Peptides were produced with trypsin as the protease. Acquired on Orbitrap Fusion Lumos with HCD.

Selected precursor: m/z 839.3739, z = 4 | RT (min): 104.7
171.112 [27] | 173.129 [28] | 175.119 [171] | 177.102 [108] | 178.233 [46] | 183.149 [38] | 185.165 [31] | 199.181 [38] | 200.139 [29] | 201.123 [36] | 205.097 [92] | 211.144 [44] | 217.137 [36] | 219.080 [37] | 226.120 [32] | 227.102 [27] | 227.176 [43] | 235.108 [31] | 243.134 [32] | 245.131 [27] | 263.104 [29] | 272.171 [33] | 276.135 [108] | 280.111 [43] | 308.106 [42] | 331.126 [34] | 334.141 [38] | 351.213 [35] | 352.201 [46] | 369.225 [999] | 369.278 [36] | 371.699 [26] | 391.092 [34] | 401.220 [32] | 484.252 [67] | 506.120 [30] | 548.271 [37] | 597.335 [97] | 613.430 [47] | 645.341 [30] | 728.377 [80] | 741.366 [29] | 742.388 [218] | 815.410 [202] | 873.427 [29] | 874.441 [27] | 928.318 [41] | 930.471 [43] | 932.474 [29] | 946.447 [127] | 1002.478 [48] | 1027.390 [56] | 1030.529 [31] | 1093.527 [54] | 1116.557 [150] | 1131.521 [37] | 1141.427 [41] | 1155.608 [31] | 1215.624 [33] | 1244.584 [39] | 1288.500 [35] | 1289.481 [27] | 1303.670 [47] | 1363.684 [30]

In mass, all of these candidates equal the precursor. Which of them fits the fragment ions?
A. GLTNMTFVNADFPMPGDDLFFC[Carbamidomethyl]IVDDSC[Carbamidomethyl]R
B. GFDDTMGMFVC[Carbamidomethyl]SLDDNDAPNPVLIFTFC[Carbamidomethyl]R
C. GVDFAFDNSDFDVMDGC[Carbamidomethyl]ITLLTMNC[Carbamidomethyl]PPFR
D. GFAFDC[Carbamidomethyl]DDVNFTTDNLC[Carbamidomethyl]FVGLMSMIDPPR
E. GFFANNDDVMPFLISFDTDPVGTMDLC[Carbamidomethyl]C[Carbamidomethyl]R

Selected: D, GFAFDC[Carbamidomethyl]DDVNFTTDNLC[Carbamidomethyl]FVGLMSMIDPPR.

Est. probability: 99%
Peak labels: {"369.23": "y(3)", "815.41": "y(7)", "175.12": "y(1)", "1116.56": "y(10)", "946.45": "y(8)", "276.14": "b(3)", "177.10": "a(2)", "597.34": "y(5)", "205.10": "b(2)", "728.38": "y(6)", "484.25": "y(4)", "1027.39": "b(9)", "352.20": "y(3)-17", "280.11": "int C[Carbamidomethyl]F-28", "308.11": "int C[Carbamidomethyl]F", "928.32": "b(8)", "1141.43": "b(10)", "334.14": "int AFD", "219.08": "int MS", "217.14": "int LM-28", "351.21": "y(3)-18", "1288.50": "b(11)", "331.13": "int TDN", "391.09": "int DC[Carbamidomethyl]D", "272.17": "y(2)", "1215.62": "y(11)", "401.22": "int VGLM", "235.11": "int FD-28", "506.12": "int DC[Carbamidomethyl]DD", "263.10": "int FD", "245.13": "int LM", "171.11": "int GL"}
Likely interfering peptide: LSTVASTDILATVLEEMPPFPER, charge 3, m/z 839.44; its peaks: b(2) 201.12, y(5) 645.34, y(6) 742.39, y(7) 873.43, y(8) 1002.48, y(9) 1131.52